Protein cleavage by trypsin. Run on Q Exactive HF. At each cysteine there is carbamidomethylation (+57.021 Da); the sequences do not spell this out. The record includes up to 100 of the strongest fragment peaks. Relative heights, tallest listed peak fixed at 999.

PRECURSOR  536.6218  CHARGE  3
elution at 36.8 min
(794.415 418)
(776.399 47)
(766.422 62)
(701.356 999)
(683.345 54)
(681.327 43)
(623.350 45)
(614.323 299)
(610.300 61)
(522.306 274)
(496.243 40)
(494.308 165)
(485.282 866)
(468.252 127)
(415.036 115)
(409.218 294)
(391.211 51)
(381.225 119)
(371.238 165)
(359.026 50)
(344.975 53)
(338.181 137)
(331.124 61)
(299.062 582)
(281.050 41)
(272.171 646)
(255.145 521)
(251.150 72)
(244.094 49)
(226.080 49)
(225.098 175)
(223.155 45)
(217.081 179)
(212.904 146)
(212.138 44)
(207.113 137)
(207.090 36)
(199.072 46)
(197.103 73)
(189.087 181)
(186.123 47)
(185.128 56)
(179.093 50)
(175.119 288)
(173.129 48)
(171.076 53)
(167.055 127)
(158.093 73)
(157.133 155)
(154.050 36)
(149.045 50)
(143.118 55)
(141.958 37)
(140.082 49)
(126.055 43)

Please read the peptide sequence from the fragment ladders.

The precursor sits at m/z 536.6218 with charge 3+, so the neutral mass is 1606.844 Da.

y series, read from the C-terminus, starting from water plus a proton (19.018):
y1 175.119: +156.101 = R
y2 272.171: +97.052 = P
y3 371.238: +99.067 = V
y4 485.282: +114.044 = N
y5 614.323: +129.041 = E
y6 701.356: +87.033 = S
Spacing between the final y ion and MH+: 906.49 = a stretch that the mass alone does not identify

b ladder, read from the N-terminal end, beginning with a proton (1.007):
b2 185.128: +184.121 = possibly A + L/I
b4 409.218: +224.090 = possibly H + S
b5 522.306: +113.088 = L/I
b6 623.350: +101.044 = T
b? 794.415: +171.065 = possibly G + N

The complement of y 701.356 lies 113.09 from b 794.415: L/I

Result: [184.121 Da][224.090 Da]LT[171.065 Da]LSENVPR, incomplete where a mass is shown. Each L may be isoleucine.

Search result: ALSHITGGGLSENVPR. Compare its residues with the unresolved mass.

Gap 184.121 -> AL (184.121)
Gap 224.090 -> SH (224.091)
Gap 171.065 -> GGG (171.064)
Calculated mass 1606.843 Da; observed 1606.844 Da.

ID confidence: 0.99
Identified fragments: 157.133 (a2); 158.093 (y1-17); 175.119 (y1); 185.128 (b2); 186.123 (y3^2); 189.087 (internal SE-28); 197.103 (internal SH-28); 199.072 (internal SE-18); 207.090 (internal SH-18); 217.081 (internal SE); 223.155 (internal HI-28); 225.098 (internal SH); 226.080 (internal EN-18); 244.094 (internal EN); 251.150 (internal HI); 255.145 (y2-17); 272.171 (y2); 331.124 (internal SEN); 338.181 (internal LSH); 371.238 (y3); 381.225 (a4); 391.211 (b4-18); 409.218 (b4); 468.252 (y4-17); 485.282 (y4); 494.308 (a5); 522.306 (b5); 610.300 (b13-18^2); 614.323 (y5); 623.350 (b6); 683.345 (y6-18); 701.356 (y6); 766.422 (a9); 776.399 (b9-18); 794.415 (b9)